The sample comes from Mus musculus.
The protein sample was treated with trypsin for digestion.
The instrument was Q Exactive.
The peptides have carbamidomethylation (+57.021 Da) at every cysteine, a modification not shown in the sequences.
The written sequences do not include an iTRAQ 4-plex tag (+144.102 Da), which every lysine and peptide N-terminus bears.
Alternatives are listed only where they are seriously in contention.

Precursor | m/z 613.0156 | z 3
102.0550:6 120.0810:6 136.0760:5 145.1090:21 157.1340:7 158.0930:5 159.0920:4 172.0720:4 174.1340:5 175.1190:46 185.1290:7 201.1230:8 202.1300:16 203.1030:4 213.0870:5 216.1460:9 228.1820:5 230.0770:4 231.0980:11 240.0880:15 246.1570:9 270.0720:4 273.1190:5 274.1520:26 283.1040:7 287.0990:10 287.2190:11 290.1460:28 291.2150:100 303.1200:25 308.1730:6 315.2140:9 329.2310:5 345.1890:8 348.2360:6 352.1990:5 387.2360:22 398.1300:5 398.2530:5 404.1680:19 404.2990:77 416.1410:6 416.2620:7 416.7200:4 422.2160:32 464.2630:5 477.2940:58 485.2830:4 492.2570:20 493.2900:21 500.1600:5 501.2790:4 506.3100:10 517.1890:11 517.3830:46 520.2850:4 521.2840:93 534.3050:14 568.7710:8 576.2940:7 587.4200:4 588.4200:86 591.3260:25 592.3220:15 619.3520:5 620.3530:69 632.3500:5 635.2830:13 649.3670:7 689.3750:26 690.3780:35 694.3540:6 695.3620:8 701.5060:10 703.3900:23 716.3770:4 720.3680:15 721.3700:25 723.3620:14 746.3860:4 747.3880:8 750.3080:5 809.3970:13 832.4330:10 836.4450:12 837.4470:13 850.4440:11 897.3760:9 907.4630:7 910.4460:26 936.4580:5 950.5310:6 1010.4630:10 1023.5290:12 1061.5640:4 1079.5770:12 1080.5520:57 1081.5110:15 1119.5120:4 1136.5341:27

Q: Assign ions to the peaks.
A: 291.2150: y1, 404.2990: y2, 517.3830: y3, 588.4200: y4, 701.5060: y5, 308.1730: b1, 422.2160: b2, 521.2840: b3, 620.3530: b4, 850.4440: b6, 907.4630: b7, 1136.5341: b9, 703.3900: b5-H2O, 832.4330: b6-H2O, 1119.5120: b9-NH3, 493.2900: a3, 287.0990: internal GND, 416.1410: internal EGND, 102.0550: imm E, 136.0760: imm Y, 145.1090: tag ion

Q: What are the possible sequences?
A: YNVVTEGNDIALLK
Confidence: 0.99

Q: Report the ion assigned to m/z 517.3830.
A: The ion y3 gives the peak at m/z 517.3830; it corresponds to the last 3 residues (LLK), charge 1+.